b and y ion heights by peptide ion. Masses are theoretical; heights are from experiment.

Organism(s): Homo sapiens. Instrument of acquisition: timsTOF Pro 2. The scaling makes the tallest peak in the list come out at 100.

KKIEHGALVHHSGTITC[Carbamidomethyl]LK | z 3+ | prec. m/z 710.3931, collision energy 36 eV
-----
439.266 (91.9) = b8++
508.763 (35.5) = y9++
521.275 (60.5) = y4
625.859 (79.1) = b11++
636.383 (53.2) = b5
683.369 (83.1) = y12++
748.410 (100.0) = b14++
792.428 (30.6) = y7
815.928 (58.1) = y15++
855.476 (73.4) = b16++
877.525 (46.0) = b8
879.460 (31.4) = y8
880.449 (59.7) = y16++
936.991 (91.1) = y17++
976.594 (64.5) = b9
1001.039 (42.7) = y18++
1016.519 (45.2) = y9
1113.653 (61.3) = b10
-----

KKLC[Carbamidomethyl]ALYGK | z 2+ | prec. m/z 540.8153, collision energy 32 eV
-----
367.198 (100.0) = y3
370.281 (73.4) = b3
530.312 (60.2) = b4
551.319 (68.2) = y5
601.349 (98.2) = b5
711.349 (53.1) = y6
714.433 (33.6) = b6
824.433 (63.7) = y7
877.496 (31.0) = b7
934.518 (39.8) = b8
952.528 (8.9) = y8
-----

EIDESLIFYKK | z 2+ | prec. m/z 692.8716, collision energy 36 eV
-----
275.208 (92.9) = y2
438.271 (84.9) = y3
574.235 (55.6) = b5
585.340 (41.3) = y4
698.424 (100.0) = y5
811.508 (57.1) = y6
898.540 (45.2) = y7
1142.609 (8.7) = y9
1238.630 (66.7) = b10
-----

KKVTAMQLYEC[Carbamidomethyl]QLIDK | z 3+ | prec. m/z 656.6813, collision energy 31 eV
-----
262.140 (20.1) = y2
356.266 (19.3) = b3
375.224 (48.2) = y3
394.228 (54.6) = b7++
450.770 (44.6) = b8++
453.223 (31.3) = y7++
457.313 (20.5) = b4
488.308 (75.1) = y4
528.350 (100.0) = b5
532.302 (52.2) = b9++
534.755 (37.7) = y8++
591.297 (47.0) = y9++
596.823 (26.9) = b10++
616.366 (32.1) = y5
655.326 (43.4) = y10++
659.391 (54.6) = b6
676.839 (25.7) = b11++
720.847 (36.5) = y11++
740.868 (40.6) = b12++
776.397 (31.7) = y6
787.449 (15.3) = b7
797.410 (48.2) = b13++
853.952 (33.3) = b14++
900.534 (45.8) = b8
905.440 (41.8) = y7
911.466 (28.5) = b15++
920.471 (38.2) = y15++
1063.597 (8.4) = b9
1068.503 (40.6) = y8
1181.587 (31.7) = y9
1192.639 (36.1) = b10
1309.646 (21.3) = y10
-----

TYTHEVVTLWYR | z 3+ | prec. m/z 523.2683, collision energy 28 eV
-----
316.637 (39.8) = b5++
338.182 (26.1) = y2
419.235 (40.3) = y6++
466.230 (82.4) = b8++
503.225 (40.9) = b4
524.262 (98.3) = y3
632.267 (54.0) = b5
637.346 (37.5) = y4
652.343 (100.0) = y10++
731.336 (48.3) = b6
733.875 (61.9) = y11++
738.393 (93.8) = y5
830.404 (38.1) = b7
837.462 (52.3) = y6
931.452 (6.2) = b8
936.530 (32.4) = y7
1065.573 (40.9) = y8
1202.632 (27.3) = y9
-----

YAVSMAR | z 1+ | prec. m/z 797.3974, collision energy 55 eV
-----
334.176 (100.0) = b3
377.197 (92.9) = y3
421.208 (59.2) = b4
464.229 (70.4) = y4
552.249 (76.5) = b5
563.297 (83.7) = y5
-----

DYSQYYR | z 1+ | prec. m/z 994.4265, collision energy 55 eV
-----
338.182 (100.0) = y2
501.246 (51.1) = y3
629.304 (34.1) = y4
657.251 (93.2) = b5
716.336 (33.0) = y5
879.400 (51.1) = y6
-----

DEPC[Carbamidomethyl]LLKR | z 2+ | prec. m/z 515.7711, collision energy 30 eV
-----
245.077 (92.6) = b2
303.214 (100.0) = y2
416.298 (64.2) = y3
502.160 (87.4) = b4
529.382 (93.7) = y4
615.244 (38.9) = b5
689.413 (95.8) = y5
786.465 (47.4) = y6
856.423 (27.4) = b7
-----

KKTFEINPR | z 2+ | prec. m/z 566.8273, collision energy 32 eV
-----
272.172 (60.4) = y2
358.245 (31.6) = b3
386.215 (54.2) = y3
499.299 (34.4) = y4
505.313 (35.4) = b4
628.341 (48.1) = y5
634.356 (26.4) = b5
747.440 (23.6) = b6
775.410 (100.0) = y6
861.483 (35.4) = b7
876.457 (52.8) = y7
1004.552 (36.8) = y8
-----

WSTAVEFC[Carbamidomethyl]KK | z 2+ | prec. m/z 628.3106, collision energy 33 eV
-----
274.119 (49.7) = b2
275.208 (34.5) = y2
375.166 (83.6) = b3
435.238 (47.5) = y3
446.203 (30.5) = b4
545.272 (38.4) = b5
582.307 (89.3) = y4
674.314 (36.2) = b6
711.349 (100.0) = y5
810.418 (96.0) = y6
881.455 (62.7) = y7
982.503 (36.7) = y8
1069.535 (53.7) = y9
-----

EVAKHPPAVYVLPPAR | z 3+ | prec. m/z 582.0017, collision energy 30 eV
-----
300.155 (58.2) = b3
343.209 (44.0) = y3
415.730 (85.8) = b8++
440.262 (43.3) = y4
465.264 (53.9) = b9++
546.795 (64.6) = b10++
553.346 (36.2) = y5
565.309 (32.6) = b5
590.348 (53.2) = y11++
596.330 (100.0) = b11++
652.414 (46.8) = y6
652.872 (60.3) = b12++
701.398 (29.1) = b13++
758.443 (97.9) = y14++
759.415 (53.2) = b7
815.477 (41.8) = y7
830.452 (24.8) = b8
914.546 (17.0) = y8
929.520 (34.0) = b9
985.583 (38.3) = y9
1082.636 (43.3) = y10
1092.584 (65.2) = b10
1191.652 (44.0) = b11
-----

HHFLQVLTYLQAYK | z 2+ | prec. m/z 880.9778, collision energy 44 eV
-----
275.125 (100.0) = b2
663.336 (38.7) = b5
762.405 (33.3) = b6
785.419 (28.8) = y6
875.489 (21.6) = b7
886.467 (39.6) = y7
976.536 (63.1) = b8
999.551 (52.2) = y8
1226.678 (55.9) = y10
1451.779 (27.0) = b12
1486.830 (55.9) = y12
-----